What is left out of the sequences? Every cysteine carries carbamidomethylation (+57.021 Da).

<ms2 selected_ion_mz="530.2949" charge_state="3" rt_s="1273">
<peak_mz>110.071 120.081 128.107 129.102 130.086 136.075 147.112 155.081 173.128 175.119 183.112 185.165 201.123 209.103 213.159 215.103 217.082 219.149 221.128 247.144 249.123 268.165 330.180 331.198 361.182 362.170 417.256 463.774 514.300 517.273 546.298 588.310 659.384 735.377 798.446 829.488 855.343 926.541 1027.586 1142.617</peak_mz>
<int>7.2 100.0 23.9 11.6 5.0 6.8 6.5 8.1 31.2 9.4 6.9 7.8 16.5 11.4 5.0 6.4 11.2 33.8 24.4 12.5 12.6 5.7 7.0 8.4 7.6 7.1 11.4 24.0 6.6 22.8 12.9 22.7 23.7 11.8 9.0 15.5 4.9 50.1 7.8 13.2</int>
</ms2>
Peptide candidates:
- VTFVDTPGIIENRK - 99%
Chemical formula: C71H117N19O22
Theoretical neutral mass: 1587.8621 Da
Precursor mass error: +0.5 ppm
Explained intensity: 75%
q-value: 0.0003
Protein: Sarcalumenin (Srl, Q7TQ48)
Position in protein: 185-198
Taxon: Mus musculus
Measured neutral mass: 1587.863 Da
Order not shown by the fragments: V1-T2, F3-V4, G8-I9, N12-R13
Interpreted peaks: immonium F at 120.08, y8 at 926.54, internal FV-CO at 219.15, a2 at 173.13, internal TF-CO at 221.13, y8^2 at 463.77, y5 at 659.38, b2 at 201.12, y7 at 829.49, y10 at 1142.62, y4 at 546.30, internal TF at 249.12, internal FV at 247.14, y1-H2O at 129.10, y3 at 417.26, internal DT at 217.08, internal PG at 155.08, y9 at 1027.59, internal FVD at 362.17, b3-H2O at 330.18, b2-H2O at 183.11, y9^2 at 514.30, y1 at 147.11, internal VD at 215.10, internal PGI at 268.17, y1-NH3 at 130.09

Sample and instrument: Sample species: Mus musculus. Proteolytic enzyme: trypsin. Precursors were fragmented using HCD; instrument: Q Exactive.